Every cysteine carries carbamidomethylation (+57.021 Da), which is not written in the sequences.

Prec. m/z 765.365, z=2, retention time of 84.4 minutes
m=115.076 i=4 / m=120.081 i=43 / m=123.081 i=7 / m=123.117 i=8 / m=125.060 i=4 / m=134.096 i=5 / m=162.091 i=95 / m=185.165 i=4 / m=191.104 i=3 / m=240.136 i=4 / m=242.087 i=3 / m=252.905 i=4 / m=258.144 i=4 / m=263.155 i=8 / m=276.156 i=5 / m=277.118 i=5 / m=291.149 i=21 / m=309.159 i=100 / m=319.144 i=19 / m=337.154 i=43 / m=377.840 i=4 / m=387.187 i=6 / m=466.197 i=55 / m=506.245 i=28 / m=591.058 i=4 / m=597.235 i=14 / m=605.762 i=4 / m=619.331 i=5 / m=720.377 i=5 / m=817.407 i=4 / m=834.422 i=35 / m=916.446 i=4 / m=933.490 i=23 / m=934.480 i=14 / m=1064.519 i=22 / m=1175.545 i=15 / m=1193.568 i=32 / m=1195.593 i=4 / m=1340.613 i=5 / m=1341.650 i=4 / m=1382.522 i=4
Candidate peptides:
1. [Acetyl]-FFEMVNTITEEK	firm, 99%
Matched intensity: 82%
Backbone bonds with an ion: 8 of 11
From protein: Mitogen-activated protein kinase kinase kinase 5 (MAP3K5, Q99683)
Protein positions: 646-657
Measured neutral mass: 1528.715 Da
Residues whose order the peaks leave open: F1-F2, T9-E10, E11-K12
Peaks accounted for:
| m/z | ion |
|---|---|
| 120.081 | imm. F |
| 162.091 | a(1) |
| 258.144 | y(2)-H2O |
| 276.156 | y(2) |
| 277.118 | internal-FE |
| 309.159 | a(2) |
| 319.144 | b(2)-H2O |
| 337.154 | b(2) |
| 387.187 | y(3)-H2O |
| 466.197 | b(3) |
| 506.245 | y(4) |
| 597.235 | b(4) |
| 619.331 | y(5) |
| 720.377 | y(6) |
| 834.422 | y(7) |
| 933.490 | y(8) |
| 1064.519 | y(9) |
| 1175.545 | y(10)-H2O |
| 1193.568 | y(10) |

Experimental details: Organism: Homo sapiens. Sample conditions: tag: HA. Protease: trypsin. Precursor fragmentation: HCD.